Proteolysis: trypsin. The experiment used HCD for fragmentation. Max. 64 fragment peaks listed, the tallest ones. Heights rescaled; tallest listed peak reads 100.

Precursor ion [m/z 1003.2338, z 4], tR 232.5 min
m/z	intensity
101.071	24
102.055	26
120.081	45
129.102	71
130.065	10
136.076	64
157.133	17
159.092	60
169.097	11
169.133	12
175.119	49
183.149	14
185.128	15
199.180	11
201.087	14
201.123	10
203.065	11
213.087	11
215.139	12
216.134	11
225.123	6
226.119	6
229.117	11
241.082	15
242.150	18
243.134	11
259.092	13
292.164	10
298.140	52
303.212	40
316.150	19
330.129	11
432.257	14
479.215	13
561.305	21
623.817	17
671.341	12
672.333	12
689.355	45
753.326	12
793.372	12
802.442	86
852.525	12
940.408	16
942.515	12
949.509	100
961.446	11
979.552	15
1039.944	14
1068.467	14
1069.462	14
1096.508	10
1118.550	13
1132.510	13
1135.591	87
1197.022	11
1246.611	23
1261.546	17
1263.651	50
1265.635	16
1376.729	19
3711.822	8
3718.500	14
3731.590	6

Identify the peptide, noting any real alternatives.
{"DSLYKDAM(ox)QYASESKDTELAEELLQWFLQEEKR": "99%"}

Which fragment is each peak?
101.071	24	Imm-Q
102.055	26	Imm-E
120.081	45	Imm-F
129.102	71	none
130.065	10	none
136.076	64	Imm-Y
157.133	17	internal LA-CO
159.092	60	Imm-W
169.097	11	none
169.133	12	none
175.119	49	y1
183.149	14	none
185.128	15	internal LA
199.180	11	none
201.087	14	internal AE
201.123	10	internal SL
203.065	11	b2
213.087	11	none
215.139	12	internal EL-CO
216.134	11	internal SK
225.123	6	internal EL-H2O
226.119	6	none
229.117	11	none
241.082	15	internal EE-H2O
242.150	18	internal LQ
243.134	11	internal EL
259.092	13	internal EE
292.164	10	internal YK
298.140	52	b3-H2O
303.212	40	y2
316.150	19	b3
330.129	11	internal AEE
432.257	14	y3
479.215	13	b4
561.305	21	y4
623.817	17	y9-NH3²⁺
671.341	12	y5-H2O
672.333	12	y5-NH3
689.355	45	y5
753.326	12	none
793.372	12	b7
802.442	86	y6
852.525	12	none
940.408	16	b8
942.515	12	none
949.509	100	y7
961.446	11	none
979.552	15	none
1039.944	14	b18²⁺
1068.467	14	b9
1069.462	14	b9 iso1
1096.508	10	none
1118.550	13	none
1132.510	13	none
1135.591	87	y8
1197.022	11	none
1246.611	23	y9-NH3
1261.546	17	none
1263.651	50	y9
1265.635	16	none
1376.729	19	y10
3711.822	8	none
3718.500	14	none
3731.590	6	none

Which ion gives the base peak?
It is y7 at m/z 949.509: the last 7 residues (FLQEEKR), charge 1+.

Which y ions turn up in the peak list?
y1, y2, y3, y4, y5, y6, y7, y8, y9 and y10.

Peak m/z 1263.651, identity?
m/z 1263.651 is assigned as y9, that is, the last 9 residues (QWFLQEEKR), charge 1+.